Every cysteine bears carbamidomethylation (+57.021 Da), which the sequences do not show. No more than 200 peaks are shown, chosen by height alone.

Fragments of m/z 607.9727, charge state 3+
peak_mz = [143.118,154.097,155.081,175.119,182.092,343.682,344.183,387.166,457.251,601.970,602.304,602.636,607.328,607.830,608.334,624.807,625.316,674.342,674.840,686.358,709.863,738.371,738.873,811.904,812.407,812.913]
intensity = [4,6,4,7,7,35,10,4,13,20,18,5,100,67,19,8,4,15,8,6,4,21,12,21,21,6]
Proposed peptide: QAFGAVEMFRLDAPGGR
P(correct): 90%
Molecular formula: C80H124N24O23S; Theoretical neutral mass: 1820.8992 Da; Mass error: -1.6 ppm; Share of listed intensity explained: 43%; Cleavages seen: 7 of 16; Protein: Glyoxalase family protein (PP_3444, Q88HB6); Protein positions: 31-47; Taxon: Pseudomonas putida
Peak assignments: 175.119 y1, 457.251 y5, 624.807 y11 2+, 674.342 y12 2+, 709.863 y13 2+, 738.371 y14 2+, 811.904 y15 2+, 182.092 b2-H2O, 387.166 b4-NH3, 601.970 precursor-H2O 3+, 155.081 int(PG), 602.304 precursor-H2O 3+ isotope, 602.636 precursor-H2O 3+ 2nd isotope, 674.840 y12 2+ isotope, 738.873 y14 2+ isotope, 812.407 y15 2+ isotope, 812.913 y15 2+ 2nd isotope

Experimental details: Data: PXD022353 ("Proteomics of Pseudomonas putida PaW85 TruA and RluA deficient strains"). The sample comes from Pseudomonas putida KT2440. Experimental condition: strain: PaW85 (KT2440 isogenic); material: whole cells; genotype: wild type; medium: M9 glucose + casamino acids; time: mid-log phase. Proteolysis was carried out with trypsin. The peptides were measured on LTQ Orbitrap XL.